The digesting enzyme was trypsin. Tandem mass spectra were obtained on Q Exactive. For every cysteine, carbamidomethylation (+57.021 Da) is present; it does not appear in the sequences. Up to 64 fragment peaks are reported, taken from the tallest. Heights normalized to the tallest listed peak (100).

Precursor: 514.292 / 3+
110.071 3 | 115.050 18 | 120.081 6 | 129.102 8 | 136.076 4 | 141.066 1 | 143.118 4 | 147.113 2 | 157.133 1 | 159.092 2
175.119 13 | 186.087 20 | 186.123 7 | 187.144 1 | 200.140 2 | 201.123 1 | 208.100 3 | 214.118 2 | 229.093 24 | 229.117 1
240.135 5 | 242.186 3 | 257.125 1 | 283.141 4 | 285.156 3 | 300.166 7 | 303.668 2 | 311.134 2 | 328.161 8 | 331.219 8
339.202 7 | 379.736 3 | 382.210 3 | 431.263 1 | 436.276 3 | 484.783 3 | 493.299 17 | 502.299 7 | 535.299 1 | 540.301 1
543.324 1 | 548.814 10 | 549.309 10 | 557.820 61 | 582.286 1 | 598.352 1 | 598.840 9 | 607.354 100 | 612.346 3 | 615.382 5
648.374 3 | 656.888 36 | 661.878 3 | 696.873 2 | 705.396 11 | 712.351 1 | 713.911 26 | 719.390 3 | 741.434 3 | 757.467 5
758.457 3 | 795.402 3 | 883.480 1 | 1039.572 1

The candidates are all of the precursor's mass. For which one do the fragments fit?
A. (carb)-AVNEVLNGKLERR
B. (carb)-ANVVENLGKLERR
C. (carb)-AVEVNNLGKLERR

B, which is (carb)-ANVVENLGKLERR.

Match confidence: 85%
Interpreted peaks: 115.05 (b1+) | 175.12 (y1+) | 186.12 (internal GK) | 201.12 (internal VE-CO) | 214.12 (internal NV) | 229.09 (b2+) | 229.12 (internal VE) | 242.19 (internal KL) | 285.16 (internal NLG) | 300.17 (a3+) | 311.13 (b3-NH3+) | 328.16 (b3+) | 331.22 (y2+) | 379.74 (y6++) | 436.28 (y7++) | 484.78 (y8-NH3++) | 493.30 (y8++) | 548.81 (y9-H2O++) | 549.31 (y9-NH3++) | 557.82 (y9++) | 598.35 (y10-H2O++) | 598.84 (y10-NH3++) | 607.35 (y10++) | 648.37 (y11-NH3++) | 656.89 (y11++) | 705.40 (y12-NH3++) | 713.91 (y12++) | 741.43 (y6-NH3+) | 758.46 (y6+)